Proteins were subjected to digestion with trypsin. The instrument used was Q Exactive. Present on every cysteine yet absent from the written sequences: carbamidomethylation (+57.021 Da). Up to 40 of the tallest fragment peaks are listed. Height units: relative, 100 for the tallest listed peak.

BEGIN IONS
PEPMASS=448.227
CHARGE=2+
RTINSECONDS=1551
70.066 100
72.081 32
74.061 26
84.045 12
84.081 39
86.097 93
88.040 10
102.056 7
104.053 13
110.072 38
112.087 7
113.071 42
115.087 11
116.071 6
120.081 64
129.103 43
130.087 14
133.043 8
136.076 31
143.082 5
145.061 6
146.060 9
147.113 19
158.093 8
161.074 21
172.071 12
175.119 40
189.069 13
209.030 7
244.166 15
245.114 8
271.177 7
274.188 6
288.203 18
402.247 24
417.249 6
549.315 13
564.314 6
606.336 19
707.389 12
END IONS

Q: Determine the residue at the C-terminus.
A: R = arginine.

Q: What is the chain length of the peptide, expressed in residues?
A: 9 amino acid residues.

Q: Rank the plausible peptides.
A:
1. GMTGFGAVR, 0.99

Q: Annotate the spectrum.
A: {"F immonium": 120.081, "y1": 175.119, "V immonium": 72.081, "T immonium": 74.061, "y4": 402.247, "a2": 161.074, "y6": 606.336, "y5": 549.315, "M immonium": 104.053, "b2": 189.069, "y7": 707.389, "y1-NH3": 158.093, "R-NH3 immonium": 112.087, "y2": 274.188}

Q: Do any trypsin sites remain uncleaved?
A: Missed sites: 0.

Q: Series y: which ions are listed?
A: y1, y2, y4, y5, y6 and y7.